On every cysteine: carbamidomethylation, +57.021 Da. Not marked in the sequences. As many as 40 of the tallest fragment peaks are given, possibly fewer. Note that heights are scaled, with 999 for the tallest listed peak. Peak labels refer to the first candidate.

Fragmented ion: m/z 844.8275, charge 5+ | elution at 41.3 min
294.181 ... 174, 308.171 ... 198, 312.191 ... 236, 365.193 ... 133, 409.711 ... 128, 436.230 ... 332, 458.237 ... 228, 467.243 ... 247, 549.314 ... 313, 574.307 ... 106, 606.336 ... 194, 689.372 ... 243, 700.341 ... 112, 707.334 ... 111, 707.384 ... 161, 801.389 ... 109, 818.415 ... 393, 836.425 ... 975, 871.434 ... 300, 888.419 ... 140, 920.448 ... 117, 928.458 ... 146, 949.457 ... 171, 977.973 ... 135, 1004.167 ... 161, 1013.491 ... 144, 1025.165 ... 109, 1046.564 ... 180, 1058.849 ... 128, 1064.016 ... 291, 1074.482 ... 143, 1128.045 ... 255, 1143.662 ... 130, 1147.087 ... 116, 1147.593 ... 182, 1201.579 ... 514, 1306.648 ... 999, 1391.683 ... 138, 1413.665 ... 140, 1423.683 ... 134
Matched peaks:
  700.34 y6
  801.39 y7 +T
  888.42 y8 +S
  1074.48 y10 +GE
  1413.67 y13 +PEL
  707.33 y13(2+)
  977.97 y17(2+)
  1013.49 y18(2+) +A
  1064.02 y19(2+) +T
  1128.05 y20(2+) +Q
  1201.58 y21(2+) +F
  1306.65 y23(2+) +PI
  871.43 y23(3+)
  920.45 y24(3+) +M(ox)
  1423.68 y25(2+) +S
  949.46 y25(3+)
  1025.17 y28(3+) +GAV
  1058.85 y29(3+) +T
  308.17 b3 +AVH
  365.19 b4 +G
  436.23 b5 +A
  549.31 b6 +L
  606.34 b7 +G
  707.38 b8 +T
  836.43 b9 +E
  467.24 b10(2+) +P
  1046.56 b11 +L
  574.31 b12(2+) +T
  1391.68 y25-CH4SO(2+)
  689.37 b8-H2O
  818.42 b9-H2O
  409.71 b9-H2O(2+)
  458.24 b10-H2O(2+)
  294.18 internal-PLT-H2O
  312.19 internal-PLT
Assignment: AVHGALGTEPLTGAVSM(ox)PIFQTATFRHPELGESTGFAYSR
Estimated confidence: 99%
Other possibilities: none
Mods: oxidation on M17; Calculated monoisotopic mass: 4219.0797 Da; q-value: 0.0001; Species: Roseburia intestinalis; Precursor neutral mass: 4219.101 Da; Order not fixed by the main ion series: A1-H3, G13-V15, P18-I19, T24-H27, P28-L30, G31-E32, G35-R40

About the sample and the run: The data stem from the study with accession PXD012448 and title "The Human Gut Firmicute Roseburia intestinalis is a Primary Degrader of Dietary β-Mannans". Material from Roseburia intestinalis L1-82 was analysed. The sample: strain: L1-82; genome: PRJNA30005; medium: YCFA with 0.5% glucose; time: mid-exponential phase. Proteolytic enzyme: trypsin. Peptides were fragmented with HCD and the spectra were recorded on Q Exactive.